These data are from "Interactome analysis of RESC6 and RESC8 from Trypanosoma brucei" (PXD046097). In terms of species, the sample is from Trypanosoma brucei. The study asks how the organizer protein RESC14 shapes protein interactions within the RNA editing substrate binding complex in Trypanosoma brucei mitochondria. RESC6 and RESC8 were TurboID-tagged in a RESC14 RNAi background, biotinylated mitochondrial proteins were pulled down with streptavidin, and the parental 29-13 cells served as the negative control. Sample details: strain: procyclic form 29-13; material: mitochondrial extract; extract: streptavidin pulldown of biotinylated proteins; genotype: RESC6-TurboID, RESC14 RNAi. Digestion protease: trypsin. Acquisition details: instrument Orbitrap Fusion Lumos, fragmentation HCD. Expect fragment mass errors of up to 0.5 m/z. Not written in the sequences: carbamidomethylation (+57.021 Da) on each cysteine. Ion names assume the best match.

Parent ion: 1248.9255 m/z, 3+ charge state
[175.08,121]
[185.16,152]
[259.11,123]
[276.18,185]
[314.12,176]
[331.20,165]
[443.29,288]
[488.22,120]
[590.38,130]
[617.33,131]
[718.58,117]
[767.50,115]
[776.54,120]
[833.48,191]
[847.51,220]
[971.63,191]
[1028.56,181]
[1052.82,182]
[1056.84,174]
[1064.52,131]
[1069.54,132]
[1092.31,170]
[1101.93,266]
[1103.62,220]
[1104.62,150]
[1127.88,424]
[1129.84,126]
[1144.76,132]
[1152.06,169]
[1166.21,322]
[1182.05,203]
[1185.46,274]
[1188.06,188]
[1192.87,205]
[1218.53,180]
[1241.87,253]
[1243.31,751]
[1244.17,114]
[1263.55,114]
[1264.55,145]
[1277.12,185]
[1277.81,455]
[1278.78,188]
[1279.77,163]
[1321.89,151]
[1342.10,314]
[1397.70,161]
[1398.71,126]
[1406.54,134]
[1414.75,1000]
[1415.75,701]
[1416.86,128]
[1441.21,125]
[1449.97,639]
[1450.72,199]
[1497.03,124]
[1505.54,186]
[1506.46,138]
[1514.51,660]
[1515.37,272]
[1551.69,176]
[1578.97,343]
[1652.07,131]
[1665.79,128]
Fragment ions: y1 +R at 175.08; y2 +T at 276.18; y5 +EVL at 617.33; y9 at 1103.62; y10 +D at 1218.53; y12 +PV at 1414.75; y13 +H at 1551.69; y13++ at 776.54; y14 +N at 1665.79; y14++ at 833.48; y16++ +EF at 971.63; y18++ +GI at 1056.84; y19++ +A at 1092.31; y20++ +A at 1127.88; y22++ +LD at 1241.87; y23++ +A at 1277.12; y24++ +E at 1342.10; y25++ +E at 1406.54; y26++ +S at 1449.97; y27++ +E at 1514.51; y28+++ +K at 1052.82; y29++ +F at 1652.07; y29+++ at 1101.93; y30+++ +E at 1144.76; b2 +AL at 185.16; b3 +E at 314.12; b4 +E at 443.29; b5 +F at 590.38; b6 +K at 718.58; b7 +E at 847.51; b11 at 1263.55; b21++ at 1166.21; b23++ +PV at 1264.55; b24++ +D at 1321.89; y2-NH3 at 259.11; parent-H2O+++ at 1243.31; y9 M+1 at 1104.62; y12 M+1 at 1415.75
Top hit: ALEEFKESEEALDAAGIEFNHPVDENNEEVLTR, probability 99%
PTMs: none | Molecular formula: C161H246N42O61 | Calculated monoisotopic mass: 3743.7439 Da | Precursor mass error: +2.9 ppm | Intensity explained: 68% | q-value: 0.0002 | Residues the ladder does not order: A1-L2, L12-D13, G16-I17, E18-F19, P22-V23, E25-E28, E29-L31